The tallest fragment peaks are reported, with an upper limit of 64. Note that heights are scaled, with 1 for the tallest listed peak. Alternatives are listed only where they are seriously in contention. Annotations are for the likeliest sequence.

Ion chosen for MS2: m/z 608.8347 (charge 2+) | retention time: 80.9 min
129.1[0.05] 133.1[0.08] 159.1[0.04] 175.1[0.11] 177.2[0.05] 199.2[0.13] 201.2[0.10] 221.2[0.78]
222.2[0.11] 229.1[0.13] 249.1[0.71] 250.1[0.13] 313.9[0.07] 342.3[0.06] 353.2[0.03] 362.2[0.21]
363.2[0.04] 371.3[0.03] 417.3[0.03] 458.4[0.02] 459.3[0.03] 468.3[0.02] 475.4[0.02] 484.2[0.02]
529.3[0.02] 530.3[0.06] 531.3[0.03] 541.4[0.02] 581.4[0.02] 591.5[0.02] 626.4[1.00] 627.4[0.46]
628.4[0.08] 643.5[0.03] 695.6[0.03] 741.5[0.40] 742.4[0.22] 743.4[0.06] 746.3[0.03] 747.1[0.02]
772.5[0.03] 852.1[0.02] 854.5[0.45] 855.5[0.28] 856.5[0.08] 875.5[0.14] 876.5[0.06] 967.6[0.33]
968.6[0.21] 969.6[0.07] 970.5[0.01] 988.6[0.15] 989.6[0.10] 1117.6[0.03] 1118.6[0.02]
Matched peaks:
  175.1 y1 +R
  530.3 y4 +LLE
  643.5 y5 +L
  875.5 y7 +CE
  988.6 y8 +I
  1117.6 y9 +E
  229.1 b2 +VE
  342.3 b3 +I
  626.4 y5-NH3
  201.2 a2
  531.3 y4 isotope
  627.4 y5-NH3 isotope
  876.5 y7 isotope
  989.6 y8 isotope
  1118.6 y9 isotope
Call: VEICELLLER
Reliability: 0.99
Also possible: nothing close
Mods: none
Formula: C53H93N13O17S
Calculated monoisotopic mass: 1215.6533 Da
Explained intensity: 33%
Precursor neutral mass: 1215.655 Da

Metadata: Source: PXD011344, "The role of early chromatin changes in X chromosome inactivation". The biological material was derived from Mus musculus. The sample: strain: TX1072 female embryonic stem cell line or derived clone; material: embryonic stem cell nuclear extract; extract: anti-FLAG immunoprecipitation, on-bead digest. The protease used was trypsin. Instrument = Orbitrap Fusion; fragmentation = HCD. Low-resolution MS/MS; allow 0.5 m/z on fragment masses.